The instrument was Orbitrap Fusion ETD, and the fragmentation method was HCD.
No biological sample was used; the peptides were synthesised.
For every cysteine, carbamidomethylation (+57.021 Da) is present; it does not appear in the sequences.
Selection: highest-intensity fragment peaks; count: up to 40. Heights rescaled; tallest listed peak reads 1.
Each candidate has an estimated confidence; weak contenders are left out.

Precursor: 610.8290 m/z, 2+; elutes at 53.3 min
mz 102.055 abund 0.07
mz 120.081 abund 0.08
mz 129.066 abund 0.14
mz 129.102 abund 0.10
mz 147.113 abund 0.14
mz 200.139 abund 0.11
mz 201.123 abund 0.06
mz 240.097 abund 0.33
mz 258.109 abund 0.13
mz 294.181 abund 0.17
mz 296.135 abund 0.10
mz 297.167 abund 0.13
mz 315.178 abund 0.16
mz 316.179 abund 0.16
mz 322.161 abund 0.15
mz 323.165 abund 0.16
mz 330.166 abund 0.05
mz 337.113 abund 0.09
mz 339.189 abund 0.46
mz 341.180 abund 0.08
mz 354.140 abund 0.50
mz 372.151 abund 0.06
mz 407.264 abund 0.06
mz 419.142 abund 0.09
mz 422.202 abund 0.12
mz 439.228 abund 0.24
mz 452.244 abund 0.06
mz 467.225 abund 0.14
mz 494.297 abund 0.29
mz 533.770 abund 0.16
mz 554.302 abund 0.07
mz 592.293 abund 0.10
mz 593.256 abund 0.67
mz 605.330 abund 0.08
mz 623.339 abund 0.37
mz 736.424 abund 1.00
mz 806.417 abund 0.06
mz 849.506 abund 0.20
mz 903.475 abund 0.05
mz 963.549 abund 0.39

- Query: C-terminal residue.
  Lysine (K)

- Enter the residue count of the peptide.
  10 residues.

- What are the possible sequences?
  EQNILESLFK
Reliability: secure

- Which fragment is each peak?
  102.055 a1, 120.081 imm. F, 129.102 y1-H2O, 147.113 y1, 201.123 int(SL), 240.097 b2-H2O, 258.109 b2, 294.181 y2, 330.166 int(LES), 354.140 b3-H2O, 372.151 b3, 407.264 y3, 467.225 b4-H2O, 494.297 y4, 605.330 y5-H2O, 623.339 y5, 736.424 y6, 849.506 y7, 963.549 y8

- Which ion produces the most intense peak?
  Identity of m/z 736.424: y6 - the last 6 residues (LESLFK), charge 1+.

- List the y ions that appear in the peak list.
  y1, y2, y3, y4, y5, y6, y7 and y8.

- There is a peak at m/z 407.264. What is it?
  m/z: 407.264 | Ion: y3 | Description: the last 3 residues (LFK), charge 1+

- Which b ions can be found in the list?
  b2 and b3.